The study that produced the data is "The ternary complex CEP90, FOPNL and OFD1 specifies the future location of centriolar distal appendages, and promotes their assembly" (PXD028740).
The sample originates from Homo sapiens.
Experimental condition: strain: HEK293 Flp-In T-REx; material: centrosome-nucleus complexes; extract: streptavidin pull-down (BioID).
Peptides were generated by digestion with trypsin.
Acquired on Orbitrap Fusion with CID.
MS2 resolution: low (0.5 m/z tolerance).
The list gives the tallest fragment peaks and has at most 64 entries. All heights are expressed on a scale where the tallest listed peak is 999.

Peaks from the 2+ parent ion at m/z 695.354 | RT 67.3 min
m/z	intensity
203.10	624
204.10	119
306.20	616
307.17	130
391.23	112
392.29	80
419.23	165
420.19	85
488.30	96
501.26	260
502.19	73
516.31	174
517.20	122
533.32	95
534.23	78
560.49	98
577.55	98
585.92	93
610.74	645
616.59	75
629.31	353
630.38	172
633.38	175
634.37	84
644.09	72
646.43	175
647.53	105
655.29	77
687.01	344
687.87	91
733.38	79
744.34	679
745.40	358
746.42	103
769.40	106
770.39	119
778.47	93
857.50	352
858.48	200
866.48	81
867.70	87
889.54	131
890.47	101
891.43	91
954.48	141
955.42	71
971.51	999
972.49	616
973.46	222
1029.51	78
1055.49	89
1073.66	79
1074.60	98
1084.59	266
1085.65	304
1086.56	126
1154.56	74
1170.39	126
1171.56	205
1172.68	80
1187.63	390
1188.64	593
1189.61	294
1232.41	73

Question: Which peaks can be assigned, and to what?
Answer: 203.10: y2 +PS | 501.26: y5 +PSN | 629.31: y6 +K | 744.34: y7 +D | 857.50: y8 +L | 971.51: y9 +N | 1084.59: y10 +I | 616.59: y11^2+ +F | 306.20: b3 +TGF | 419.23: b4 +I | 533.32: b5 +N | 646.43: b6 +L | 889.54: b8 +DK | 1073.66: b10 +PS | 1187.63: b11 +N | 954.48: y9-NH3 | 516.31: b5-NH3 | 1055.49: b10-H2O | 391.23: a4 | 733.38: a7 | 502.19: y5 13C | 630.38: y6 13C | 745.40: y7 13C | 858.48: y8 13C | 955.42: y9-NH3 13C | 972.49: y9 13C

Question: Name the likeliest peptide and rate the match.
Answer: TGFINLDKPSNPS - 99%